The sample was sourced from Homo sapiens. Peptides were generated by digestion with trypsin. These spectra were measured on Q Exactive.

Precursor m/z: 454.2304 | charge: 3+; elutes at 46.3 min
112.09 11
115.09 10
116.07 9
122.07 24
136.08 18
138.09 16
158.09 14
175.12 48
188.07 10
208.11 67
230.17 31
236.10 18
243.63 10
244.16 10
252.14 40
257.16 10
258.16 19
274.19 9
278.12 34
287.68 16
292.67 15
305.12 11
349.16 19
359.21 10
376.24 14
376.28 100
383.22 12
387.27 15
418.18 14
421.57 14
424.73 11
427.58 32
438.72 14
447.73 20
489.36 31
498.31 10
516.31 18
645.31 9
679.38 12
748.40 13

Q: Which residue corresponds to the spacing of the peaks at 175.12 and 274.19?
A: Subtraction gives 99.07, which matches the residue mass of valine (V) (99.07).

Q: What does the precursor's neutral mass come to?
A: The expression (m/z − 1.00728) × 3 evaluates to 1359.669 Da.

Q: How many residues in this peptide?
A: 8 residues long.

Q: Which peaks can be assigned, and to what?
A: 175.12: y(1) +R, 274.19: y(2) +V, 387.27: y(3) +L, 516.31: y(4) +E, 679.38: y(5) +Y, 359.21: b(1) +(+229.16)-E, 258.16: b(2)++ +R, 158.09: y(1)-NH3, 257.16: y(2)-NH3, 498.31: y(4)-H2O, 748.40: y(6)-H3PO4, 292.67: b(3)-H3PO4++, 438.72: b(5)-H3PO4++, 421.57: p-H3PO4+++, 112.09: immonium R-NH3, 136.08: immonium Y, 230.17: intact tag

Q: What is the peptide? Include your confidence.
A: (+229.16)-ERS(+79.97)YELVR [99%]

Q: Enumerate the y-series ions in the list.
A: y1, y2, y3, y4 and y5.

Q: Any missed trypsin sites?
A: missed=1; after R2.

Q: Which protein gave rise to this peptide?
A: Lysine-specific demethylase 5B (KDM5B, Q9UGL1), residues 1454 to 1461.